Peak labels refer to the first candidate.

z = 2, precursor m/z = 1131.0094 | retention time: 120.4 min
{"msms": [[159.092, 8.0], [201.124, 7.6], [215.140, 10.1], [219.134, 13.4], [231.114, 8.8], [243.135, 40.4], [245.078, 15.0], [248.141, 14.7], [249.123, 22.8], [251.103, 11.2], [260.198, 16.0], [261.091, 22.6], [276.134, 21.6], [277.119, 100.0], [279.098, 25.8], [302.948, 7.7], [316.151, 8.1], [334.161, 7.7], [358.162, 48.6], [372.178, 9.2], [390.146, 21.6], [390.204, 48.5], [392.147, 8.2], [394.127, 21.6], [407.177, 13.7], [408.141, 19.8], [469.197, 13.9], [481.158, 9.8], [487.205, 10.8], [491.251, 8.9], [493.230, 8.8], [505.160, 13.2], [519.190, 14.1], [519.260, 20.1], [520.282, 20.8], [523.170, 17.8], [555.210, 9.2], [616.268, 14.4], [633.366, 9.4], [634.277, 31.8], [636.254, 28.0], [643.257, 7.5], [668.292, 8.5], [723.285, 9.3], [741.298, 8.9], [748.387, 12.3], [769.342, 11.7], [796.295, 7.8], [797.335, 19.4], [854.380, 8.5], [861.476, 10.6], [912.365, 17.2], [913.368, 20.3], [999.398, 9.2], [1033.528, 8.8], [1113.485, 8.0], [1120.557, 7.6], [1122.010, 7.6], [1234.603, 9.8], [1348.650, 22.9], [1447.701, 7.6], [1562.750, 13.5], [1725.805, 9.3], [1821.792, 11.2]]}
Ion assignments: 260.198 y2, 520.282 y4, 633.366 y5, 748.387 y6, 861.476 y7, 1033.528 y9, 1120.557 y10, 1234.603 y11, 1348.650 y12, 1447.701 y13, 1562.750 y14, 1725.805 y15, 276.134 b2, 407.177 b3, 913.368 b7, 390.146 b3-NH3, 519.190 b4-NH3, 796.295 b6-H2O, 248.141 a2, 1122.010 parent-H2O²⁺, 408.141 internal-EYD
Assignment: QFMEYDVNNSGDIDIMELK (90%)
Modified residues: none
Formula: C97H149N23O35S2
Monoisotopic mass: 2260.0028 Da
Precursor error: +0.6 ppm
Matched intensity: 28%
Bond coverage: 14 of 18
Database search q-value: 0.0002
Species: Nematostella vectensis
Order not shown by the fragments: Q1-F2, G11-D12, M16-E17, L18-K19

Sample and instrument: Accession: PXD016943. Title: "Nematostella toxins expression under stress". Biological source: Nematostella vectensis. The sample: material: whole polyps (3 females pooled); strain: North Carolina population; treatment: control (20 °C, normal conditions). Enzyme: trypsin. Note that the data were acquired on Q Exactive with HCD fragmentation.